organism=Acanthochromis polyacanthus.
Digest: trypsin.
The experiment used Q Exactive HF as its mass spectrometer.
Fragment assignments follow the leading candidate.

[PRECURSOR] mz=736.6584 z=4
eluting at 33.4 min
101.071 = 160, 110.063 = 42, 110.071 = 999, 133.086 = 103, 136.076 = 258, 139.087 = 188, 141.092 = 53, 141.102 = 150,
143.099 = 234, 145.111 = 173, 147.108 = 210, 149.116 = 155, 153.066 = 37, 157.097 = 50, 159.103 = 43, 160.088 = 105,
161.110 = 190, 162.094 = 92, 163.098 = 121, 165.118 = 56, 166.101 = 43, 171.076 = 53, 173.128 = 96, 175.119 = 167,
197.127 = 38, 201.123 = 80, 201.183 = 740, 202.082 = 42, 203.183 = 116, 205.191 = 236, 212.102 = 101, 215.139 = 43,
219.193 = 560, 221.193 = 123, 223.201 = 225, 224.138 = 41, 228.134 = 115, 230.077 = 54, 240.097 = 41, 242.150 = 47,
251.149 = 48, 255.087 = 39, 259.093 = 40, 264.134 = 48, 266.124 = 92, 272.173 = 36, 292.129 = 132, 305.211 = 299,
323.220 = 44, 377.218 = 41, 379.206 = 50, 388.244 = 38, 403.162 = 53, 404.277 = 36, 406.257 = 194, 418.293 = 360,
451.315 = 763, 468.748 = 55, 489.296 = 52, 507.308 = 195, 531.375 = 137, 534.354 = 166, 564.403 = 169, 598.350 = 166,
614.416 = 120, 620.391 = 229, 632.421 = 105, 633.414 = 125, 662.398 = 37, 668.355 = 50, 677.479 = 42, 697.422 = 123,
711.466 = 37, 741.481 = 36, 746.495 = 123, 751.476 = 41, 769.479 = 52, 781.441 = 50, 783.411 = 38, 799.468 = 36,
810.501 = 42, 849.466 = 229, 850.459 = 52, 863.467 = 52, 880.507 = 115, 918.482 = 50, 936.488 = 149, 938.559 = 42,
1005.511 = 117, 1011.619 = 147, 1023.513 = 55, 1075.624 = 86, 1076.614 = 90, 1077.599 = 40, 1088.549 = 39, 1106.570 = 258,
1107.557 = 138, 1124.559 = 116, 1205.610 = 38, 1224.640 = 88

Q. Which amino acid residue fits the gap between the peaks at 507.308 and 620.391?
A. The two peaks differ by 113.083; this matches leucine or isoleucine (L/I), residue mass 113.084.

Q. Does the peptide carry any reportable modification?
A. Yes, an iTRAQ 8-plex tag on the N-terminus, oxidation on M20 and an iTRAQ 8-plex tag on K21.

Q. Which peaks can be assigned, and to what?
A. imm. Q at 101.071; imm. H at 110.071; imm. Y at 136.076; int(AGL) at 242.150; int(YAG) at 292.129; intact tag at 305.211; int(IHQ) at 379.206; b1 at 406.257; y1 at 451.315; b2-H2O at 489.296; b2 at 507.308; y2-CH4SO at 534.354; y2 at 598.350; b3 at 620.391; y3 at 697.422; y4 at 810.501; b5 at 849.466; b6-H2O at 918.482; b6 at 936.488; y5 at 938.559; b7-H2O at 1005.511; y6-CH4SO at 1011.619; b7 at 1023.513; y6 at 1075.624; b8-H2O at 1106.570; b8-NH3 at 1107.557; b8 at 1124.559; b9-H2O at 1205.610

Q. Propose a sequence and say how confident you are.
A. [+304.2054]-TTLDNSSTVQYAGLIHQLVM[+15.9949]K[+304.2054]
Est. probability: 99%

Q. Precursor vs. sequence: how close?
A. Computed m/z 736.6572, giving +1.6 ppm error.